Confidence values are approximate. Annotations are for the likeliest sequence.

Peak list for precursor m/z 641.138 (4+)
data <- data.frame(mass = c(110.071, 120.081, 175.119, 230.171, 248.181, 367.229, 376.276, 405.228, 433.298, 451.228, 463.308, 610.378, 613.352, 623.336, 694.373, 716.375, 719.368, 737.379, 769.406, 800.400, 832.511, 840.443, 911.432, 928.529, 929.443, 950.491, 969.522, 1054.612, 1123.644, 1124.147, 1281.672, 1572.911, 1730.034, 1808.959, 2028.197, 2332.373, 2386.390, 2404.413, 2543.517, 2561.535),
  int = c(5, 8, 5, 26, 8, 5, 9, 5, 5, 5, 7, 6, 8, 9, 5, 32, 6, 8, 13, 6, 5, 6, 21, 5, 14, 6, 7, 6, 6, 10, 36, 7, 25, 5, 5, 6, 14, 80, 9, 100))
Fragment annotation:
* 376.28 = y1 +K(tmt)
* 433.30 = y2 +G
* 832.51 = y6
* 1730.03 = b9
* 2028.20 = b12 +LAN
* 2561.54 = p
* 230.17 = intact tag
Match: (tmt)-AVLEEK(tmt)EK(tmt)DLANTGK(tmt) (confidence 90%)
Intensity explained: 32%
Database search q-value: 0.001
Protein match: Kinectin (KTN1, Q86UP2)
Position in protein: 881-895
Neutral mass: 2560.523 Da
Stretches of unproven order: A1-D9, L10-N12

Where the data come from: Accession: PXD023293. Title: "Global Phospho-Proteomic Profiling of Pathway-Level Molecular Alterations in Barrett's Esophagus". The sample is from Homo sapiens. Conditions of this sample: material: esophageal biopsy; multiplexed: Barrett's esophagus, paired adjacent normal and non-Barrett's control biopsies. Peptides were produced with trypsin as the protease. Data acquired on Q Exactive HF-X. Note that fragments of known charge are reported as if singly charged.